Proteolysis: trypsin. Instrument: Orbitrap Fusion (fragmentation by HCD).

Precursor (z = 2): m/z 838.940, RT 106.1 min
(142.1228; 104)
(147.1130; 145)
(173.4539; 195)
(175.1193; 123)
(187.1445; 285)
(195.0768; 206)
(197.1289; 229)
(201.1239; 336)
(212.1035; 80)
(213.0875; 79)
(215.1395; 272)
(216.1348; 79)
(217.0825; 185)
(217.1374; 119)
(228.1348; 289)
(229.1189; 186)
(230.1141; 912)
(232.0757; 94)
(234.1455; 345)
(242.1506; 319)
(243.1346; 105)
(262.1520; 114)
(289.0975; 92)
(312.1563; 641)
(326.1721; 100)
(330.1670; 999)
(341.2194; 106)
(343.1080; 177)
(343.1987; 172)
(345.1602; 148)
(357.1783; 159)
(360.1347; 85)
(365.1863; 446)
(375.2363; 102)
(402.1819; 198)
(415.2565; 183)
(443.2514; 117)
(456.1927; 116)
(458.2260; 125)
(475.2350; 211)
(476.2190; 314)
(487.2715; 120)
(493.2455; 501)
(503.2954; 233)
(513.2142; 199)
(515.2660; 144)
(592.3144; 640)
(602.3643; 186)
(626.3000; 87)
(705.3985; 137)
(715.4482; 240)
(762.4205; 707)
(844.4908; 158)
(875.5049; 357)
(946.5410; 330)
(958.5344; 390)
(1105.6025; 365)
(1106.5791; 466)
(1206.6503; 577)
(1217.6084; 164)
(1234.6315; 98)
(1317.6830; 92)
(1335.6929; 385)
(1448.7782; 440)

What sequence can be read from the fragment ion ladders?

Converting the precursor at m/z 838.940 (2+) to neutral mass gives 1675.865 Da.

Reading from the C-terminal end, the y series starts at water plus a proton (19.018):
y1 147.1130: +128.0952 = K
y2 234.1455: +87.0325 = S
y3 365.1863: +131.0408 = M
y4 493.2455: +128.0592 = Q
y5 592.3144: +99.0689 = V
y6 705.3985: +113.0841 = L/I
y7 762.4205: +57.0220 = G
y8 875.5049: +113.0844 = L/I
y9 946.5410: +71.0361 = A
y10 1106.5791: +160.0381 = C(+57.02)
y11 1234.6315: +128.0524 = Q
From the end of the y ladder to the whole peptide (MH+): 442.24 = residues not identified by this step

b-ion series, N-terminus onward, starting at 1.007 (a proton):
b2 215.1395: +214.1322 = a gap that could be L/I + T
b3 330.1670: +115.0275 = D
b4 443.2514: +113.0844 = L/I

Putting the steps together: [214.1322 Da]DLQC(cam)ALGLVQMSK. This is not a full sequence. I and L are not distinguished.

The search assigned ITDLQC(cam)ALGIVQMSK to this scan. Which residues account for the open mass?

214.1322 Da is IT, whose residues add up to 214.132.
Its calculated mass is 1675.864 Da, and the precursor gives 1675.865.

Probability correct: 0.99
Interpreted peaks: y1 = 147.1130 | a2 = 187.1445 | b2-18 = 197.1289 | int(DL-28) = 201.1239 | b2 = 215.1395 | y2-18 = 216.1348 | int(TD) = 217.0825 | int(VQ) = 228.1348 | int(DL) = 229.1189 | int(C(cam)A) = 232.0757 | y2 = 234.1455 | int(LQ) = 242.1506 | int(QC(cam)) = 289.0975 | b3-18 = 312.1563 | b3 = 330.1670 | int(IVQ) = 341.2194 | int(C(cam)AL) = 345.1602 | int(DLQ) = 357.1783 | int(QC(cam)A) = 360.1347 | y3 = 365.1863 | int(LQC(cam)) = 402.1819 | a4 = 415.2565 | b4 = 443.2514 | int(TDLQ) = 458.2260 | y4-18 = 475.2350 | y4-17 = 476.2190 | y4 = 493.2455 | y5 = 592.3144 | y6 = 705.3985 | y7 = 762.4205 | y8 = 875.5049 | y9 = 946.5410 | y10 = 1106.5791 | y11-17 = 1217.6084 | y11 = 1234.6315